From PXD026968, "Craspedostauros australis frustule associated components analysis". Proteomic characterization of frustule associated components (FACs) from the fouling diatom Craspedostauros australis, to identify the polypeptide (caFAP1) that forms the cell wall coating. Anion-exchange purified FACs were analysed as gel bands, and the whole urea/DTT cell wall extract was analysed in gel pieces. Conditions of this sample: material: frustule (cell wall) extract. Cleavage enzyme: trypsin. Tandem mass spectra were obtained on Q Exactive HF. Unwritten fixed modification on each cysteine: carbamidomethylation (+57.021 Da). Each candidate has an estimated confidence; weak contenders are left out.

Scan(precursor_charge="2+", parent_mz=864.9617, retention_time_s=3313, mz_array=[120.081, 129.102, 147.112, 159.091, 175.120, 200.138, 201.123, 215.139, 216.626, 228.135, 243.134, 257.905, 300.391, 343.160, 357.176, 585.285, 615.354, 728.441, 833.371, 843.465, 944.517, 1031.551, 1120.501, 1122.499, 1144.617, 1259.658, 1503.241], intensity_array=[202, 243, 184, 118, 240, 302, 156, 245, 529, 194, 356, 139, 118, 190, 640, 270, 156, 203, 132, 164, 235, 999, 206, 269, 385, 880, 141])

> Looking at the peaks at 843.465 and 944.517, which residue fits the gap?
The residue matching the gap of 101.052 is threonine (T), residue mass 101.048.

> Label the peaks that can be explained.
y9 = 1031.551; y11 = 1259.658; b3 = 357.176; y10 = 1144.617; b2 = 243.134; int. NI-CO = 200.138; b5 = 585.285; a2 = 215.139; y1 = 175.120; y8 = 944.517; y6 = 728.441; int. NI = 228.135; int. NID = 343.160; y7 = 843.465; y5 = 615.354; int. LS = 201.123

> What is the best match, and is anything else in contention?
IENIDLSTDIQALQR (0.99)